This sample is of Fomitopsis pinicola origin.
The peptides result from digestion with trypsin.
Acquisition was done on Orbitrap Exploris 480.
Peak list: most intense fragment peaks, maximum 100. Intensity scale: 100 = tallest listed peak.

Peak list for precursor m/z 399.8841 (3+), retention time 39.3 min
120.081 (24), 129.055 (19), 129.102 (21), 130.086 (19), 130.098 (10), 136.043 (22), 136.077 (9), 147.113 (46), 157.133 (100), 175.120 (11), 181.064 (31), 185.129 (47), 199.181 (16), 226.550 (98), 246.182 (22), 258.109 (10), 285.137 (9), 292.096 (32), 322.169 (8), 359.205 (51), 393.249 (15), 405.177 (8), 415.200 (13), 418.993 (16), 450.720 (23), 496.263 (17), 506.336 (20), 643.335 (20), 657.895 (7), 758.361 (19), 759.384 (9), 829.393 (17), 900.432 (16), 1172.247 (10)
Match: ALLAADFHPSR
Reliability: very strong
Chemical formula: C54H84N16O15
Error: +0.2 ppm
Backbone bonds with an ion: 8 of 10
Marked peaks:
a2+: 157.133
y3+: 359.205
b2+: 185.129
Imm-F: 120.081
y8++: 450.720
y5+: 643.335
y6+: 758.361
y7+: 829.393
y4+: 496.263
y8+: 900.432
y7++: 415.200
y1+: 175.120
internal AAD: 258.109
internal FH: 285.137
y5++: 322.169
internal AADF: 405.177